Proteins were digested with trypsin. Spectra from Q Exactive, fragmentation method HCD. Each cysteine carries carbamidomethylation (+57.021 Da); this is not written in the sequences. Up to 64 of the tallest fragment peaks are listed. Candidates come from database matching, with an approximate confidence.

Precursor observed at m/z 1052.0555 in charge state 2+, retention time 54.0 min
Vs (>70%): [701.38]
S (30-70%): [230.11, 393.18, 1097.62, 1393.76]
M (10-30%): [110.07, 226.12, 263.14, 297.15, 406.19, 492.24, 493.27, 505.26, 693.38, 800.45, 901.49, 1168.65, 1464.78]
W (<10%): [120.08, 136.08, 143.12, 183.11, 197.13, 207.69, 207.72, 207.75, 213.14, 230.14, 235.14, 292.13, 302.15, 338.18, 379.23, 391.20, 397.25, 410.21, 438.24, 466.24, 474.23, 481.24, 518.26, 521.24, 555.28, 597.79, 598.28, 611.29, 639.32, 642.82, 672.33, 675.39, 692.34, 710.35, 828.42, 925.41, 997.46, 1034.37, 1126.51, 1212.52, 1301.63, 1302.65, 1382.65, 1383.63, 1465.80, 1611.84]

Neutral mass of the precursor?
In daltons, 2102.096, from (m/z − 1.00728) × 2.

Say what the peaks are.
406.19 y4, 505.26 y5 +V, 701.38 y7 +PV, 800.45 y8 +V, 901.49 y9 +T, 1097.62 y11 +PV, 1168.65 y12 +A, 1393.76 y14 +PQ, 1464.78 y15 +A, 230.11 b2 +TQ, 393.18 b3 +Y, 492.24 b4 +V, 639.32 b5 +F, 710.35 b6 +A, 474.23 b4-H2O, 692.34 b6-H2O, 197.13 int. PV, 226.12 int. PQ, 235.14 int. YV-CO, 263.14 int. YV, 292.13 int. QY, 297.15 int. APQ, 391.20 int. QYV, 397.25 int. PVTV, 410.21 int. YVF, 481.24 int. YVFA, 493.27 int. PQAPV, 555.28 int. PVVGSD, 120.08 F immonium, 136.08 Y immonium

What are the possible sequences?
TQYVFAPQAPVTVPVVGSDK [highly likely, 90%]

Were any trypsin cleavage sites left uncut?
No missed cleavages.